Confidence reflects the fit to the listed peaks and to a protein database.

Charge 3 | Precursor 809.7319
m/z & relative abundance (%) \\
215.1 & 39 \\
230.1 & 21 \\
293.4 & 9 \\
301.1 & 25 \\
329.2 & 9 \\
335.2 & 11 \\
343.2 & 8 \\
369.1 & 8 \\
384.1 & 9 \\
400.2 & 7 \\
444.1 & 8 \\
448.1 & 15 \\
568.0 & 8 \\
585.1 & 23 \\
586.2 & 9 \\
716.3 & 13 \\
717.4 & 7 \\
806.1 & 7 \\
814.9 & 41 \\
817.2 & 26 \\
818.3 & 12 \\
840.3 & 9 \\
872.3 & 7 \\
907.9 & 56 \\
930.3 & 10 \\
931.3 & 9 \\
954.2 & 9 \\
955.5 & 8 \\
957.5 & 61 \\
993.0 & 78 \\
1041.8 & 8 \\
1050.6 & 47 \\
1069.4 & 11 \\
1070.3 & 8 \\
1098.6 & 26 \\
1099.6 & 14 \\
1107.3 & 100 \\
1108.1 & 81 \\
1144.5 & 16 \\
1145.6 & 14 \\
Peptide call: TINDAVADRPDDLTITMHIC(cam)R (confident, 99%)
Calculated mass: 2426.1682 Da; Share of listed intensity explained: 60%; Backbone bonds with an ion: 13 of 20; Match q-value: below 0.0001; Species: Bacillus subtilis
Fragment matches: 215.1 -> b2 | 293.4 -> y4 2+ | 301.1 -> a3 | 329.2 -> b3 | 335.2 -> y2 | 343.2 -> b7 2+ | 444.1 -> b4 | 448.1 -> y3 | 585.1 -> y4 | 586.2 -> y4 isotope | 716.3 -> y5 | 717.4 -> y5 isotope | 814.9 -> y13 2+ | 817.2 -> y6 | 818.3 -> y6 isotope | 872.3 -> y14 2+ | 907.9 -> y15 2+ | 930.3 -> y7 | 993.0 -> y17 2+ | 1107.3 -> y19 2+ | 1144.5 -> y9 | 1145.6 -> y9 isotope

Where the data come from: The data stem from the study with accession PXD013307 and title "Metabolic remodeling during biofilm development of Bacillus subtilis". This sample is of Bacillus subtilis subsp. subtilis NCIB 3610 = ATCC 6051 = DSM 10 origin. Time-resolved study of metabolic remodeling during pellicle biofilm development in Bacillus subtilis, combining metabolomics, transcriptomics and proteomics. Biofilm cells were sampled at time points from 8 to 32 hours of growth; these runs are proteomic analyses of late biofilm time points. The sample: strain: NCIB 3610; material: pellicle biofilm cells; time: 32 h. Proteins were subjected to digestion with trypsin. How were the ions fragmented? By HCD. Fragment m/z values are accurate only to about 0.5.